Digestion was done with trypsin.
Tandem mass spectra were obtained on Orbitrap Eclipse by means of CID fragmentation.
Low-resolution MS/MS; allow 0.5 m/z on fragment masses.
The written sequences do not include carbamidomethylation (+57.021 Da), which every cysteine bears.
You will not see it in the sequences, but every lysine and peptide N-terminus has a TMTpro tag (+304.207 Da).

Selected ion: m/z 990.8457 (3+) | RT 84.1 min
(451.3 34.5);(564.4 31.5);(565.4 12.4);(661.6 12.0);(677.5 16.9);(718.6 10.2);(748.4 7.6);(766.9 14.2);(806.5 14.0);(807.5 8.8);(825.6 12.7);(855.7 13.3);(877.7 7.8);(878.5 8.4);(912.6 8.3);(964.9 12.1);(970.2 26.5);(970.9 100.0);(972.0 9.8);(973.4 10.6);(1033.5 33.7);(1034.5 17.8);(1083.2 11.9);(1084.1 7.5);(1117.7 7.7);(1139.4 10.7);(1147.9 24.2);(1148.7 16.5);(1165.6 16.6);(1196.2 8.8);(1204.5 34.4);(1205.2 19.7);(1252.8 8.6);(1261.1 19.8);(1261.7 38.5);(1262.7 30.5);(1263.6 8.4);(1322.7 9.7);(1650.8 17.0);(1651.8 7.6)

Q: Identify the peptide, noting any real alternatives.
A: {"GVEGTWVDICNNPAM(+15.99)EAEILK": "firm"}

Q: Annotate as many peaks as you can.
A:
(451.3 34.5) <y1>;(564.4 31.5) <y2>;(565.4 12.4) <y2 isotope>;(661.6 12.0) <y9++>;(677.5 16.9) <y3>;(718.6 10.2) <y10++>;(748.4 7.6) <b5>;(766.9 14.2) <unassigned>;(806.5 14.0) <y4>;(807.5 8.8) <y4 isotope>;(825.6 12.7) <b12++>;(855.7 13.3) <y12++>;(877.7 7.8) <y5>;(878.5 8.4) <unassigned>;(912.6 8.3) <unassigned>;(964.9 12.1) <unassigned>;(970.2 26.5) <unassigned>;(970.9 100.0) <unassigned>;(972.0 9.8) <unassigned>;(973.4 10.6) <unassigned>;(1033.5 33.7) <b7>;(1034.5 17.8) <b7 isotope>;(1083.2 11.9) <b17++>;(1084.1 7.5) <unassigned>;(1117.7 7.7) <unassigned>;(1139.4 10.7) <unassigned>;(1147.9 24.2) <b18++>;(1148.7 16.5) <unassigned>;(1165.6 16.6) <unassigned>;(1196.2 8.8) <unassigned>;(1204.5 34.4) <b19++>;(1205.2 19.7) <unassigned>;(1252.8 8.6) <unassigned>;(1261.1 19.8) <b20++>;(1261.7 38.5) <b9>;(1262.7 30.5) <b9 isotope>;(1263.6 8.4) <unassigned>;(1322.7 9.7) <unassigned>;(1650.8 17.0) <unassigned>;(1651.8 7.6) <unassigned>

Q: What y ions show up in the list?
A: y1, y2, y3, y4, y5, y9, y10 and y12.

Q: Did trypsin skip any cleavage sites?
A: No, none.

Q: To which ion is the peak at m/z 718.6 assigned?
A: The ion y10++ accounts for m/z 718.6: the last 10 residues (NPAMEAEILK), charge 2+.